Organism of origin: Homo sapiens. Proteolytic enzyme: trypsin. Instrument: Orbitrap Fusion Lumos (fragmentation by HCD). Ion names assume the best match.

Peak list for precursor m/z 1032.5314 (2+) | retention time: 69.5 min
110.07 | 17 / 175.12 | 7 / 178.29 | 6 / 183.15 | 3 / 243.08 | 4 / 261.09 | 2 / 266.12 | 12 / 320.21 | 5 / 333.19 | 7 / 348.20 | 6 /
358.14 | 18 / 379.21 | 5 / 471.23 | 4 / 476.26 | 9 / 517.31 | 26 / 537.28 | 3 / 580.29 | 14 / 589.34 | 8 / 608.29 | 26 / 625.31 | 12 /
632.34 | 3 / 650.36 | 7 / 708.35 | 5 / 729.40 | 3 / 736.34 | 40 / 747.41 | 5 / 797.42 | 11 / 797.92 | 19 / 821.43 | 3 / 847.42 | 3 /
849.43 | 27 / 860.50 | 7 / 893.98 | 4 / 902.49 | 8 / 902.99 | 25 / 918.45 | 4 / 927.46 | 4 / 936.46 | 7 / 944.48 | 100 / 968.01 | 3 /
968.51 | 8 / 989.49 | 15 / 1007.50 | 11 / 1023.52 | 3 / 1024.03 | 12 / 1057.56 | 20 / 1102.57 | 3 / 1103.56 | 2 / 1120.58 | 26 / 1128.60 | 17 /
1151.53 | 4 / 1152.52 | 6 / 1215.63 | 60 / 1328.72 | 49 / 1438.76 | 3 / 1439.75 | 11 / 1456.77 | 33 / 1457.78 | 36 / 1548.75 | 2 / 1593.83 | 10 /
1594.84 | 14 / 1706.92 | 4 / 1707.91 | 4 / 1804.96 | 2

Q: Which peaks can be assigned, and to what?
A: 175.12: y_1, 333.19: y_3, 517.31: y_5, 632.34: y_6, 847.42: y_8, 944.48: y_9, 1057.56: y_10, 1128.60: y_11, 1215.63: y_12, 1328.72: y_13, 1456.77: y_14, 1593.83: y_15, 797.42: y_15++, 1706.92: y_16, 902.49: y_17++, 968.01: y_18++, 261.09: b_2, 358.14: b_3, 471.23: b_4, 608.29: b_5, 736.34: b_6, 849.43: b_7, 936.46: b_8, 1007.50: b_9, 1120.58: b_10, 927.46: y_9-NH3, 1438.76: y_14-H2O, 1439.75: y_14-NH3, 893.98: y_17-NH3++, 243.08: b_2-H2O, 918.45: b_8-H2O, 989.49: b_9-H2O, 1102.57: b_10-H2O, 1103.56: b_10-NH3, 708.35: b_13-NH3++, 580.29: a_5, 821.43: a_7, 1023.52: p-H2O++, 1024.03: p-NH3++, 266.12: internal HQ, 348.20: internal PLH, 379.21: internal LHQ, 476.26: internal PLHQ, 589.34: internal PLHQI, 110.07: imm(H), 797.92: y_15++ 13C, 1457.78: y_14 13C, 1594.84: y_15 13C, 1707.91: y_16 13C

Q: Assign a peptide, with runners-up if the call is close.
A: (ac)-SMPLHQISAIPSQDAISAR, probability 99%